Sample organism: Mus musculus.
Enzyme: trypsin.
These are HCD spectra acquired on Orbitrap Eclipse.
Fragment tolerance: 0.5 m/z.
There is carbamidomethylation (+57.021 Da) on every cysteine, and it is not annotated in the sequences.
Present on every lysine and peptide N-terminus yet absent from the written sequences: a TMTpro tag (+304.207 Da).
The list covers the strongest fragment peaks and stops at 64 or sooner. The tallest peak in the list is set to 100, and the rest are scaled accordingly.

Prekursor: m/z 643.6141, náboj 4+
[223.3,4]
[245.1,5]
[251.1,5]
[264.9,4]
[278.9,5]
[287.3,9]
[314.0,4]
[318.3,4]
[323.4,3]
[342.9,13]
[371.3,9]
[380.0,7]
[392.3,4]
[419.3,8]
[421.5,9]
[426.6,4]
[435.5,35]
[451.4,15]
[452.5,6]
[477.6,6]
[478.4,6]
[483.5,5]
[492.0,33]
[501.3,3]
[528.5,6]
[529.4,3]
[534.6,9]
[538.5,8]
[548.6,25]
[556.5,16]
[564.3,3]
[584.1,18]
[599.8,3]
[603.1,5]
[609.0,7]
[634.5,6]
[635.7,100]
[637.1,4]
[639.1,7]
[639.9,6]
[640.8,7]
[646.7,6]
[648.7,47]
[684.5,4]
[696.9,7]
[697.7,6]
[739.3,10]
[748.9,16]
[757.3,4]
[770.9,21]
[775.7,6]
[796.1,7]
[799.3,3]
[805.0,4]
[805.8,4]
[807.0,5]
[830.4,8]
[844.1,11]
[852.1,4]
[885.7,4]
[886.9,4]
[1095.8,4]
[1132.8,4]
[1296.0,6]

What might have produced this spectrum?
NHQGQLIAEPFFHLPSK - secure

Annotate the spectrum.
635.7: y3; 648.7: b9^2; 435.5: b5^2; 492.0: b6^2; 548.6: b7^2; 770.9: b11^2; 584.1: b8^2; 748.9: y4; 556.5: b2; 451.4: y1; 342.9: b3^2; 844.1: b12^2; 739.3: y10^2; 371.3: b4^2; 538.5: y2; 419.3: b1; 696.9: b10^2; 639.1: y8^2; 1296.0: b9; 528.5: a2; 452.5: y1 iso1; 278.9: b2^2; 885.7: y5; 684.5: b3; 1095.8: b7; 852.1: y12^2